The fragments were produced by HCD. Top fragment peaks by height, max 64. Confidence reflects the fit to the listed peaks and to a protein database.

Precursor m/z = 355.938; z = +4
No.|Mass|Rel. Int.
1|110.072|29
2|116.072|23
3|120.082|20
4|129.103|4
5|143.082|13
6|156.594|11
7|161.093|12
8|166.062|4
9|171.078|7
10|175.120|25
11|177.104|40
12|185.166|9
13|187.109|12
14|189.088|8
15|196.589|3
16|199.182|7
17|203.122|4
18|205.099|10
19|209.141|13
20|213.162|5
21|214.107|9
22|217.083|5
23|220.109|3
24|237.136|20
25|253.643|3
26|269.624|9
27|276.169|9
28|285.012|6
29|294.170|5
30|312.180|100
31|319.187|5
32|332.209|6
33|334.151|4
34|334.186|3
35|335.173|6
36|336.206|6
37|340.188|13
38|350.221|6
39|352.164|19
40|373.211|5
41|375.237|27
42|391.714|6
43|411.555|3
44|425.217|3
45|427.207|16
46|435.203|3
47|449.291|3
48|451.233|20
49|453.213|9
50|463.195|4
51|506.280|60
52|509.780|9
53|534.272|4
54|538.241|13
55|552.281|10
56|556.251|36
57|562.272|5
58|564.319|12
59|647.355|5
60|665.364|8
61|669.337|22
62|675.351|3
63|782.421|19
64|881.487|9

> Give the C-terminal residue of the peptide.
That is arginine (R).

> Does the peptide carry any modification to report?
Nope.

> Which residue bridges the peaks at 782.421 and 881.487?
The gap amounts to 99.066; the matching residue is valine (V) at residue mass 99.068.

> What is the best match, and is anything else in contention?
STDVHVLIEDHR [99%]

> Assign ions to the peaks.
110.072 -> immonium H | 156.594 -> y2^2 | 161.093 -> a2 | 171.078 -> b2-H2O | 175.120 -> y1 | 185.166 -> VL-CO internal | 189.088 -> b2 | 209.141 -> VH-CO internal | 213.162 -> VL internal | 214.107 -> y3^2 | 217.083 -> TD internal | 237.136 -> VH internal | 269.624 -> y4-H2O^2 | 294.170 -> y2-H2O | 312.180 -> y2 | 335.173 -> y5^2 | 336.206 -> VHV internal | 340.188 -> y8^3 | 350.221 -> HVL internal | 352.164 -> DVH internal | 373.211 -> y9^3 | 391.714 -> y6^2 | 411.555 -> y10^3 | 427.207 -> y3 | 449.291 -> VHVL internal | 451.233 -> DVHV internal | 453.213 -> TDVH internal | 509.780 -> y8^2 | 538.241 -> y4-H2O | 556.251 -> y4 | 669.337 -> y5 | 782.421 -> y6 | 881.487 -> y7

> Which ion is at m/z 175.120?
m/z 175.120 represents y1, namely the last residue (R), charge 1+.